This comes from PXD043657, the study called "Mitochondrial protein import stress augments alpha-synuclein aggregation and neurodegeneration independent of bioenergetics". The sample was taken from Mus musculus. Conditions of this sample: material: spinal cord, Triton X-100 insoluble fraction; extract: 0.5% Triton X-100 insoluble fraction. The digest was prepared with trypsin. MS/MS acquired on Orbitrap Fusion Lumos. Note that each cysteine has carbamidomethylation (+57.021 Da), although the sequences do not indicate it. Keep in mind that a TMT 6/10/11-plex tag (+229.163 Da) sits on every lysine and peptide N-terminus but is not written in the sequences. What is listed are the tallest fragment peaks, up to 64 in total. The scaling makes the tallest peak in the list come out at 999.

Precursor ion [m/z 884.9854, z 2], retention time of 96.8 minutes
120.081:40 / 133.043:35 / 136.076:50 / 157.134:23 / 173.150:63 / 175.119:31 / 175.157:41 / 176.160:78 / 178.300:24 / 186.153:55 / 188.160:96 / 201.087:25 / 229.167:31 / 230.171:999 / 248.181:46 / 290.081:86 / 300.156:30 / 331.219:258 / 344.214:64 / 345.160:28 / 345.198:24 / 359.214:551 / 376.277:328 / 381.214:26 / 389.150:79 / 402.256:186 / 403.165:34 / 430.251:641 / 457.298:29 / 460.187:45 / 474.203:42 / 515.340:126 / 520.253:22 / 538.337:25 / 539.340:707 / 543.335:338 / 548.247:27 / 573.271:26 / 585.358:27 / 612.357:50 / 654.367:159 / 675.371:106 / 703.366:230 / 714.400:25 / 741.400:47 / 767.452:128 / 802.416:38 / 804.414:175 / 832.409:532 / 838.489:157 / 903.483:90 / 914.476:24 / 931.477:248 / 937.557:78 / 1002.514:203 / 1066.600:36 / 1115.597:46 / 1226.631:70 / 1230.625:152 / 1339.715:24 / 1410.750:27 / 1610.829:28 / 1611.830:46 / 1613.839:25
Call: EAICEVALDYK (confident)
PTMs: only the fixed ones; Elemental formula: C73[13C]8H131N15[15N]2O24S; Monoisotopic mass: 1767.9483 Da; Precursor error: +4.5 ppm; Matched intensity: 86%; Cleavages seen: 10 of 10; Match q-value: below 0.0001; Protein's organism: Mus musculus; Order not fixed by the main ion series: none
Fragment assignments: 133.043 = C(cam) immonium, 136.076 = Y immonium, 230.171 = cleaved tag, 290.081 = internal CE, 300.156 = internal EVA, 331.219 = a1, 345.160 = internal AIC, 359.214 = b1, 376.277 = y1, 389.150 = internal CEV, 402.256 = a2, 403.165 = internal ICE, 430.251 = b2, 460.187 = internal CEVA, 474.203 = internal AICE, 515.340 = a3, 539.340 = y2, 543.335 = b3, 654.367 = y3, 675.371 = a4, 703.366 = b4, 767.452 = y4, 804.414 = a5, 832.409 = b5, 838.489 = y5, 903.483 = a6, 931.477 = b6, 937.557 = y6, 1002.514 = b7, 1066.600 = y7, 1115.597 = b8, 1226.631 = y8, 1230.625 = b9, 1339.715 = y9, 1410.750 = y10